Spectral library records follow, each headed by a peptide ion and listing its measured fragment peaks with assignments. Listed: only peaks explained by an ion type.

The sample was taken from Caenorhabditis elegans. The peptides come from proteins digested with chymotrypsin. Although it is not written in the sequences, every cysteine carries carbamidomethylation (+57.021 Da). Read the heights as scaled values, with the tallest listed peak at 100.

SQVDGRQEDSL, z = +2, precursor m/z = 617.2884
mz[132.102]=8 y1
mz[175.072]=3 internal-DS-CO
mz[188.103]=6 a2
mz[198.088]=5 b2-H2O
mz[199.072]=15 b2-NH3
mz[203.066]=4 internal-DS
mz[214.130]=2 internal-GR
mz[216.098]=100 b2
mz[219.134]=13 y2
mz[258.109]=2 internal-QE
mz[315.167]=4 b3
mz[329.157]=4 internal-DGR
mz[428.226]=3 internal-VDGR
mz[471.232]=3 internal-GRQE
mz[643.316]=5 b6
mz[743.381]=2 a7
mz[747.365]=2 y6
mz[771.378]=3 b7
mz[786.375]=4 y7-H2O
mz[804.385]=62 y7
mz[872.424]=4 a8
mz[900.418]=5 b8
mz[919.413]=73 y8
mz[998.418]=4 b9-NH3
mz[1000.471]=7 y9-H2O
mz[1015.444]=16 b9
mz[1018.481]=83 y9
mz[1084.464]=3 b10-H2O
mz[1102.476]=3 b10
mz[1128.527]=4 y10-H2O
mz[1129.511]=9 y10-NH3
Confidence: 99%

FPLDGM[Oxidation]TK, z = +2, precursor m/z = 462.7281
mz[120.081]=100 immonium F
mz[129.102]=60 y1-H2O
mz[147.113]=5 y1
mz[217.134]=32 a2
mz[230.150]=5 y2-H2O
mz[245.128]=13 b2
mz[248.161]=16 y2
mz[286.140]=6 internal-LDG
mz[320.092]=6 internal-DGM[Oxidation]
mz[326.172]=9 internal-PLD
mz[331.197]=5 y3-CH4SO
mz[388.220]=34 y4-CH4SO
mz[452.218]=40 y4
mz[503.247]=65 y5-CH4SO
mz[549.233]=7 y5-H2O
mz[567.246]=77 y5
mz[616.332]=67 y6-CH4SO
mz[662.319]=7 y6-H2O
mz[680.330]=71 y6
mz[713.384]=60 y7-CH4SO
mz[777.383]=56 y7
Confidence: 99%

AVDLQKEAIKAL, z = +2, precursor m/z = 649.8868
mz[132.102]=13 y1
mz[143.118]=87 a2
mz[171.113]=49 b2
mz[200.140]=14 internal-KA
mz[203.139]=23 y2
mz[242.150]=11 internal-LQ
mz[242.187]=16 internal-IK
mz[257.161]=11 internal-QK
mz[286.140]=100 b3
mz[331.234]=42 y3
mz[371.229]=20 a4
mz[399.225]=19 b4
mz[441.776]=9 y8-H2O^2
mz[442.267]=32 y8-NH3^2
mz[444.319]=8 y4
mz[527.283]=12 b5
mz[644.401]=9 y6
mz[766.409]=9 b7-H2O
mz[772.494]=22 y7
mz[784.421]=28 b7
mz[855.458]=57 b8
mz[882.542]=12 y8-H2O
mz[900.552]=12 y8
mz[968.541]=36 b9
mz[1128.662]=22 y10
mz[1149.664]=11 b11-H2O
mz[1167.675]=24 b11
Confidence: 99%